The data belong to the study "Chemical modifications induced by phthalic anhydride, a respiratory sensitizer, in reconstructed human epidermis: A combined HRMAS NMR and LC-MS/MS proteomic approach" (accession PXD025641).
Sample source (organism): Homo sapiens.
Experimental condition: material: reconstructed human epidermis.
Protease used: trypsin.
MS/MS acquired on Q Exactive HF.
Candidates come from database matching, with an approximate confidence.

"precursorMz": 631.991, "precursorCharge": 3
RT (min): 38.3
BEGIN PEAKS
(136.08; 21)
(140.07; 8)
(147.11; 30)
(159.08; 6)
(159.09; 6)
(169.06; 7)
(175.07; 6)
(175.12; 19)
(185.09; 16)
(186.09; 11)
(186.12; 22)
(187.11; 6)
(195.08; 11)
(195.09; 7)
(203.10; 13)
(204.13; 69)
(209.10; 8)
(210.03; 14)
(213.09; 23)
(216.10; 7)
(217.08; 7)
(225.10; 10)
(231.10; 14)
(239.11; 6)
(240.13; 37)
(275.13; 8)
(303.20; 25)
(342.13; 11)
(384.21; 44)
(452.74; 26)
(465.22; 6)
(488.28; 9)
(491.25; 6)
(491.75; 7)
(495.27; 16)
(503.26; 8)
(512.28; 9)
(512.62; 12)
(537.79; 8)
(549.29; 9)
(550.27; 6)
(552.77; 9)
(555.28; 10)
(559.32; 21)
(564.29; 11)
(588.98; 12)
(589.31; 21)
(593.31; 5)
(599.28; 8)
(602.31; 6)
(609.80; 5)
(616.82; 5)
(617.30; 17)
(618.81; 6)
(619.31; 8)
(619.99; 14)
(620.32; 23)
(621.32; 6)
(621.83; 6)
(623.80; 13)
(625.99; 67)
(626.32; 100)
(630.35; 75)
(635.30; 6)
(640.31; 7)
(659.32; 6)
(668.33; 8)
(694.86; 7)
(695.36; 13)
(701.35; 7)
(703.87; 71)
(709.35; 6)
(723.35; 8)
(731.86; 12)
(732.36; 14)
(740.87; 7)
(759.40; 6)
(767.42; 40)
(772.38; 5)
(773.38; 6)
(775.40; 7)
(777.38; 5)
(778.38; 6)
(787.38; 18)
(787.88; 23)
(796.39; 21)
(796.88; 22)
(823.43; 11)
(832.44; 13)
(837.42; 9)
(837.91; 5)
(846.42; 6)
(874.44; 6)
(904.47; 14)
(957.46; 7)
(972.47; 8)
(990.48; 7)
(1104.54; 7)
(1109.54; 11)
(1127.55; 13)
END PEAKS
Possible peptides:
1. ETEKFGQGIHHAAGQVGK [99%]
Modified residues: none
Calculated monoisotopic mass: 1892.9493 Da
Bonds covered: 14 of 17
Taxon: Homo sapiens
Identified fragments:
mz,ion
147.11,y1
186.09,int. GQ
186.12,y2-H2O
187.11,y2-NH3
203.10,a2
204.13,y2
209.10,int. HA
213.09,b2-H2O
231.10,b2
275.13,int. HH
303.20,y3
342.13,b3-H2O
384.21,y8^2
452.74,y9^2
488.28,y5
512.28,y15^3
512.62,y15^3 isotope
537.79,y11^2
559.32,y6
588.98,y17^3
589.31,y17^3 isotope
593.31,y12-NH3^2
617.30,b5-H2O
621.83,y13-NH3^2
623.80,b11-H2O^2
625.99,precursor-H2O^3
626.32,precursor-NH3^3
635.30,b5
659.32,b12-H2O^2
668.33,b12^2
695.36,y14-NH3^2
703.87,y14^2
723.35,b14-H2O^2
732.36,b14^2
759.40,y15-NH3^2
767.42,y8
787.38,b15-H2O^2
787.88,b15-NH3^2
796.39,b15^2
796.88,b15^2 isotope
823.43,y16-H2O^2
832.44,y16^2
904.47,y9
972.47,b9-H2O
990.48,b9
1109.54,b10-H2O
1127.55,b10